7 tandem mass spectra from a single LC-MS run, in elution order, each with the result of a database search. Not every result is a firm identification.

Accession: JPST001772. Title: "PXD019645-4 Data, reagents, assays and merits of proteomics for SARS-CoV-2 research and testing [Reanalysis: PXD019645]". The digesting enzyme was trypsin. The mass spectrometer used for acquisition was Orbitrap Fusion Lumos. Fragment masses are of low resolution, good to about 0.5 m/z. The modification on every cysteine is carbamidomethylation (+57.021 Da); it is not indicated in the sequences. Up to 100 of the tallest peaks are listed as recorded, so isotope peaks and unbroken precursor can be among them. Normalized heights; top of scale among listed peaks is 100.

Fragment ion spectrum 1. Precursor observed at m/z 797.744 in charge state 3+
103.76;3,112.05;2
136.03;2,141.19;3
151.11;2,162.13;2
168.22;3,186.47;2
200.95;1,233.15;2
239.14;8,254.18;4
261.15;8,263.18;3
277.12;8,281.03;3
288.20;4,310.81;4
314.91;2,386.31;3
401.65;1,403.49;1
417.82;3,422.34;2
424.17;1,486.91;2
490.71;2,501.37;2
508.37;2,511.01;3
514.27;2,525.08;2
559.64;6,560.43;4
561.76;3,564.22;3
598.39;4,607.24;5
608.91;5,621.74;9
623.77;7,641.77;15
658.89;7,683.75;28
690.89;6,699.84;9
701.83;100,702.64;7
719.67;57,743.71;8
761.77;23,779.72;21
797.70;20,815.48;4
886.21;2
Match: unidentified

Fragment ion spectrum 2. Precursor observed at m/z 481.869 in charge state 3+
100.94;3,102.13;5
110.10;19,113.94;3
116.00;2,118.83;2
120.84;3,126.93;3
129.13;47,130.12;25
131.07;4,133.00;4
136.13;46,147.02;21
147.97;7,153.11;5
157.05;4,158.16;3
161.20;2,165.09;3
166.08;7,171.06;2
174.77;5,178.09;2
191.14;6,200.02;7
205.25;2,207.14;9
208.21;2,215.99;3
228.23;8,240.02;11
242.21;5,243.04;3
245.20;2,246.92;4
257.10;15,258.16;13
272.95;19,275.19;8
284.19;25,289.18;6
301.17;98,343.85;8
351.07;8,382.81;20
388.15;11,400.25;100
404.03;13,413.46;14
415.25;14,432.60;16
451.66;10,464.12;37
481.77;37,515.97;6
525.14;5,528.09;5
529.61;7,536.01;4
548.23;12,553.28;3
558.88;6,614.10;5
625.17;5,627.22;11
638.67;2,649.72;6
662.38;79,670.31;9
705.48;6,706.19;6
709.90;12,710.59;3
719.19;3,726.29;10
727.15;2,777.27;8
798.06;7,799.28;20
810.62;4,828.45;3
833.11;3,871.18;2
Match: none found

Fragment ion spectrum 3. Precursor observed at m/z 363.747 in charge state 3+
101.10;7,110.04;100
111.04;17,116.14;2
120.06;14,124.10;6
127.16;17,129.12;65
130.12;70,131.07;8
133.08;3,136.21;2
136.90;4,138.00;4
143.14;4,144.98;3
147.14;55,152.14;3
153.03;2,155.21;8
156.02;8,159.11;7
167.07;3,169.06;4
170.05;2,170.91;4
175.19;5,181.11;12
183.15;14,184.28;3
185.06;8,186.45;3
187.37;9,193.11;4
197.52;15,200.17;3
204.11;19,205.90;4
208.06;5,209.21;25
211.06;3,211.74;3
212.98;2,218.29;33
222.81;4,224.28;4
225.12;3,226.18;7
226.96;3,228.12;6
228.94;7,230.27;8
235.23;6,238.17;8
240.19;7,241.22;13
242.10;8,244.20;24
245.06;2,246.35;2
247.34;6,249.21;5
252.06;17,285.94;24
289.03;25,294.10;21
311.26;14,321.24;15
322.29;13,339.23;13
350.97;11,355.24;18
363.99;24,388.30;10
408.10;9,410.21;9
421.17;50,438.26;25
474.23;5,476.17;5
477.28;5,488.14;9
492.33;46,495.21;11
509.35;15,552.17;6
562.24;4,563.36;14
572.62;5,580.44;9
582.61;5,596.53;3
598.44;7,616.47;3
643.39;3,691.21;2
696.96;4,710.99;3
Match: none found

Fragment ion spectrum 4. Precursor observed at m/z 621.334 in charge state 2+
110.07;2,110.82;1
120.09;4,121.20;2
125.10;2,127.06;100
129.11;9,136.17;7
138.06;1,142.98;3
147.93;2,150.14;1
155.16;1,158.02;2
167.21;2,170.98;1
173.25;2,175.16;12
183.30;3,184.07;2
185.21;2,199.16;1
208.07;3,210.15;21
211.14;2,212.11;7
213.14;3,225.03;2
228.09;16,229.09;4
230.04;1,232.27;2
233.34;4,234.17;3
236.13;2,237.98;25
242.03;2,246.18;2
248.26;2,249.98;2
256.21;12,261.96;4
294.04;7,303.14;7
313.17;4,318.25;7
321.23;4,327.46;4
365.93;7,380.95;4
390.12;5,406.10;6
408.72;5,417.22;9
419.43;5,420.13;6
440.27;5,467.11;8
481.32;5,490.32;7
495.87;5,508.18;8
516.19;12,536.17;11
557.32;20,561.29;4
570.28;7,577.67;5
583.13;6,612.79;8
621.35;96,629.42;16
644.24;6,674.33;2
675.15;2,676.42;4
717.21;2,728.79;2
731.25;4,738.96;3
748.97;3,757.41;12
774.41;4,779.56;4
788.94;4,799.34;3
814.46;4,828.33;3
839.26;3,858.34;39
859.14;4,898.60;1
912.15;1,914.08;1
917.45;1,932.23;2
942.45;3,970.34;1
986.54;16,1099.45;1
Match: unassigned

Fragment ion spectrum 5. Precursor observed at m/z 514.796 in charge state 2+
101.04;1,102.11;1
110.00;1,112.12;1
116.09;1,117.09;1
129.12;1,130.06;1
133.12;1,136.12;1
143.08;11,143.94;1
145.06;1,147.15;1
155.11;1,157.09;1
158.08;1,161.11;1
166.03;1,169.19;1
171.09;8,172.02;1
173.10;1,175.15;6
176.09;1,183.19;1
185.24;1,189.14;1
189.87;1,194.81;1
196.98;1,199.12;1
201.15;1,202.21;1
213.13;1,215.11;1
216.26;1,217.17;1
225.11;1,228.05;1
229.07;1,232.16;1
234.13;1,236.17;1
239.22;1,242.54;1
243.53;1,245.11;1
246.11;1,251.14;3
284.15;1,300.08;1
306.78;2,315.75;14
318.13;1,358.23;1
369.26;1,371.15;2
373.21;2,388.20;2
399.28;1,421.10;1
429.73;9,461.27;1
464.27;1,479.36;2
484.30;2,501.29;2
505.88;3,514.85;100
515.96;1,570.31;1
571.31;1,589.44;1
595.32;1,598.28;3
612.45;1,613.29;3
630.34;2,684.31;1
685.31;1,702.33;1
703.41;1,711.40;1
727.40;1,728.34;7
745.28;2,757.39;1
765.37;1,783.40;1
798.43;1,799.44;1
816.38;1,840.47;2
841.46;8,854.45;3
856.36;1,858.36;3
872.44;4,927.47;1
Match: AVLDELGRR, 95%
Fragment matches: 175.15 y1, 388.20 y3, 501.29 y4, 251.14 y4^2, 630.34 y5, 315.75 y5^2, 745.28 y6, 373.21 y6^2, 858.36 y7, 429.73 y7^2, 479.36 y8^2, 171.09 b2, 284.15 b3, 399.28 b4, 854.45 b8, 157.09 y1-H2O, 158.08 y1-NH3, 484.30 y4-NH3, 306.78 y5-H2O^2, 727.40 y6-H2O, 728.34 y6-NH3, 840.47 y7-H2O, 841.46 y7-NH3, 143.08 a2, 505.88 prec-H2O^2

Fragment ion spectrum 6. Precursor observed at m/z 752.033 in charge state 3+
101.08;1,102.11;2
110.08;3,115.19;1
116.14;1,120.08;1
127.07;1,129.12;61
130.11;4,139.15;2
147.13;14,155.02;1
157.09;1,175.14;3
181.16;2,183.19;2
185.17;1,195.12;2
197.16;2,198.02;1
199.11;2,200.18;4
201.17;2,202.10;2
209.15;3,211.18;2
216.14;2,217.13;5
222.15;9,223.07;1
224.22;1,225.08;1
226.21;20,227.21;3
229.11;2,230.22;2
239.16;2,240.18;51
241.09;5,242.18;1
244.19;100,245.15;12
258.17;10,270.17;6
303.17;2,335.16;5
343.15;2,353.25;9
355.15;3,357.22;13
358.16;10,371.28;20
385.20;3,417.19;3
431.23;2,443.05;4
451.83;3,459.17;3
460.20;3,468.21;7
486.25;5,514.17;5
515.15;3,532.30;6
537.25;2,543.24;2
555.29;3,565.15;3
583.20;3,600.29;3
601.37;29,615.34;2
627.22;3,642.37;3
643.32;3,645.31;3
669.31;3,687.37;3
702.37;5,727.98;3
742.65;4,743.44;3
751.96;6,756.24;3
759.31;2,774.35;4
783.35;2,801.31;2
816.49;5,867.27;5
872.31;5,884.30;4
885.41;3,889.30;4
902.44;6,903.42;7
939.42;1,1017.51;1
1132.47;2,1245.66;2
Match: unassigned

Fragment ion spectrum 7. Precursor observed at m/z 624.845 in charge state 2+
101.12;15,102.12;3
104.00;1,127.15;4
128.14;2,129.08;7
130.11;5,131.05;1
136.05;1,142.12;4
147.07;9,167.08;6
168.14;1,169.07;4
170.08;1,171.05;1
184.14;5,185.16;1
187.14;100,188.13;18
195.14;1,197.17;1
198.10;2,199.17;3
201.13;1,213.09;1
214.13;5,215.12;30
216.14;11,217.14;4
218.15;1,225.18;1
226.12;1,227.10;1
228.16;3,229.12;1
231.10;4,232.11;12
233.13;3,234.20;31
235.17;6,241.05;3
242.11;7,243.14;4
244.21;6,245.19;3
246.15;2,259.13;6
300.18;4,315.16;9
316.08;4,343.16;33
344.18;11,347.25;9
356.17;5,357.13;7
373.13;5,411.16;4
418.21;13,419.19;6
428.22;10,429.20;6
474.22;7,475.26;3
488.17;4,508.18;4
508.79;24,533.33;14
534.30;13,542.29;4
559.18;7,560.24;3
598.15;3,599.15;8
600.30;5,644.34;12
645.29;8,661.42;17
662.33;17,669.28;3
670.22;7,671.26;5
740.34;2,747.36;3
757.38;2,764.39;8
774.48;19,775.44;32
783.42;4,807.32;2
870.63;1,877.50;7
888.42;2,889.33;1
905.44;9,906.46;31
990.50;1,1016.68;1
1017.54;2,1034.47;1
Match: none found